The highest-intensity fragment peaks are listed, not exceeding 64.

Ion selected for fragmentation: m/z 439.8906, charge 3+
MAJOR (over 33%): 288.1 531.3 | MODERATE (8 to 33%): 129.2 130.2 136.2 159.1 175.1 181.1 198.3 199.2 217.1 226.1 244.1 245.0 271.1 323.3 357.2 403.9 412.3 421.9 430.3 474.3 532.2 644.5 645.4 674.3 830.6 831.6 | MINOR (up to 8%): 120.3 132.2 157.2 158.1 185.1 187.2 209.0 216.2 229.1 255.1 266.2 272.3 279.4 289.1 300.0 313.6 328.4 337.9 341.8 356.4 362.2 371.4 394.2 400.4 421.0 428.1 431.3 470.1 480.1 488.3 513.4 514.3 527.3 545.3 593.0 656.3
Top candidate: DEDKWLGWLR (secure, 99%)
Mods: none
Precursor error: -1.0 ppm
Bond coverage: 6 of 9
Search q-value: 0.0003
Neutral mass: 1316.650 Da
Peak assignments: 157.2 = y1-18, 159.1 = Imm-W, 175.1 = y1, 217.1 = a2, 271.1 = y2-17, 288.1 = y2, 394.2 = b6^2, 474.3 = y3, 488.3 = b4, 514.3 = y4-17, 531.3 = y4, 532.2 = y4 isotope, 644.5 = y5, 645.4 = y5 isotope, 674.3 = b5, 830.6 = y6, 831.6 = y6 isotope

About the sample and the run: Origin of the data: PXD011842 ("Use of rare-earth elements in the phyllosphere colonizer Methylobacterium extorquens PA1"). Material from Methylorubrum extorquens PA1 was analysed. Enzymatic digestion was performed using trypsin. MS2 spectra: HCD, acquired on Orbitrap Fusion. Fragment tolerance: 0.5 m/z.